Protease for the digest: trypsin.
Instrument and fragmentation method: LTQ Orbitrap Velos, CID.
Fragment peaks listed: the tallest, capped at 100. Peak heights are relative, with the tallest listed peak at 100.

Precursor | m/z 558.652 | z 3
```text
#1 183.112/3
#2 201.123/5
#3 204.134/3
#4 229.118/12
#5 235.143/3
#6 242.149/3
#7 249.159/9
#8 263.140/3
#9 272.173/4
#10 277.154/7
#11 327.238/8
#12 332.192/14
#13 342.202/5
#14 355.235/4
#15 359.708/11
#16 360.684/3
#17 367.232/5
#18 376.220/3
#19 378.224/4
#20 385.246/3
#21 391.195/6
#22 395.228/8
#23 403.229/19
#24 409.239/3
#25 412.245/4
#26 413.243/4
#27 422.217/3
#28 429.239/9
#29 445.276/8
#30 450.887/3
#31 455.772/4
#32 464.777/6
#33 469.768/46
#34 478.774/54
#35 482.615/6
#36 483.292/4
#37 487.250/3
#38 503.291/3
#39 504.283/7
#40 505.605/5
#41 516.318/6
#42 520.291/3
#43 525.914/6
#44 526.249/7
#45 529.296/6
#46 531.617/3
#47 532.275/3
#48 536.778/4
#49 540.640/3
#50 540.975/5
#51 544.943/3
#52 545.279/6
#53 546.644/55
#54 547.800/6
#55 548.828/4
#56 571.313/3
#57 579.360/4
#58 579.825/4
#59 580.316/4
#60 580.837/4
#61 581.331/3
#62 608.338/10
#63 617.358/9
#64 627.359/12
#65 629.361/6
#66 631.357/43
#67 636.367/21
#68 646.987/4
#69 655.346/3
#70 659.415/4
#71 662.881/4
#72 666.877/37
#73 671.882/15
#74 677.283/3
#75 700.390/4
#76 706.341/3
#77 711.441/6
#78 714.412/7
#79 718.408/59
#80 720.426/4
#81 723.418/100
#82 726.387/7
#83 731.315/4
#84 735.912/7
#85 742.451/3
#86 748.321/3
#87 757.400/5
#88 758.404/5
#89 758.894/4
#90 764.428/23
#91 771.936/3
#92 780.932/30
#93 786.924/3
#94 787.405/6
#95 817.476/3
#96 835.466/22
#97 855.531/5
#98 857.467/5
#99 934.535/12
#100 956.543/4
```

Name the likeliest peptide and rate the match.
KIDLATNTVTTLAGAGK [confident]

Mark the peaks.
- y2, 204.13
- internal LAG, 242.15
- y4, 332.19
- internal IDL, 342.20
- y8^2, 359.71
- y5, 403.23
- y9^2, 409.24
- b8^2, 429.24
- b9-18^2, 469.77
- b9^2, 478.77
- y6, 516.32
- b10-18^2, 520.29
- b10^2, 529.30
- b11-17^2, 571.31
- b11^2, 579.83
- y7, 617.36
- b12-18^2, 627.36
- b12^2, 636.37
- b13-18^2, 662.88
- b13^2, 671.88
- b14^2, 700.39
- y8, 718.41
- b15^2, 735.91
- b16^2, 764.43
- y9, 817.48
- b8, 857.47
- b9, 956.54

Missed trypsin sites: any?
No cut occurred after K1, so the count is 1.

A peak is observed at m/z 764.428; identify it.
The peak at m/z 764.428 belongs to b16^2, i.e. the first 16 residues (KIDLATNTVTTLAGAG), charge 2+.

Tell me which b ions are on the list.
b8, b9, b10, b11, b12, b13, b14, b15 and b16.